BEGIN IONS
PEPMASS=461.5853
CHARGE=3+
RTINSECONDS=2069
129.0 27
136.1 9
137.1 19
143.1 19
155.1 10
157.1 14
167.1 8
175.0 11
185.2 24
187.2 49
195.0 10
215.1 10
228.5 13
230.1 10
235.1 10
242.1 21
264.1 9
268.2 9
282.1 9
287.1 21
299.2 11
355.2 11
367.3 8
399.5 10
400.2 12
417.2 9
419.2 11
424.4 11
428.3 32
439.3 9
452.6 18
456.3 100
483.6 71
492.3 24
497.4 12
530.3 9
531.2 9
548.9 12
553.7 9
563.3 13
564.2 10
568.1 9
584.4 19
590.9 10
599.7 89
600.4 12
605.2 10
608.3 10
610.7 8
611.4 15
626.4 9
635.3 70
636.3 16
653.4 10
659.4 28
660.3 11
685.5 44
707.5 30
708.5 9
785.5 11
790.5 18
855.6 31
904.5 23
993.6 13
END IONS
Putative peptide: LAAGR(+10.01)PFNTYPR(+10.01)
Chance of being right: 99%
Competing matches: n/a
Modifications: a heavy SILAC label on R5 and a heavy SILAC label on R12 | Formula: C50[13C]12H95N11[15N]8O16 | Error: -2.1 ppm | Intensity explained: 25% | Bond coverage: 4 of 11 | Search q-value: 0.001 | Source protein: Serine/threonine-protein kinase PAK 4 (PAK4, O96013) | Residues: 199-210 | Species: Homo sapiens | Measured neutral mass: 1381.734 Da
Assigned peaks: 282.1 (y2), 904.5 (y7), 452.6 (y7(2+)), 635.3 (y11(2+)), 419.2 (b8(2+)), 428.3 (y3-NH3), 157.1 (a2 or b4(2+)), 167.1 (b2-H2O or y1-H2O), 185.2 (y1 or b2), 599.7 (y10(2+) or b11(2+)), 136.1 (imm. Y)

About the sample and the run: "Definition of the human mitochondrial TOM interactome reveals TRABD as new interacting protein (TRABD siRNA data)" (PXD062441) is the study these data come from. The sample was obtained from Homo sapiens. Sample details: strain: HEK293 Flp-In T-REx; material: whole cell lysate; medium: SILAC DMEM high glucose with 10% dialyzed FBS; time: 72 h after siRNA transfection; silac mix: TRABD siRNA versus non-targeting siRNA. Digestion protease: trypsin. Measured on Orbitrap Ascend (HCD). Expect fragment mass errors of up to 0.5 m/z.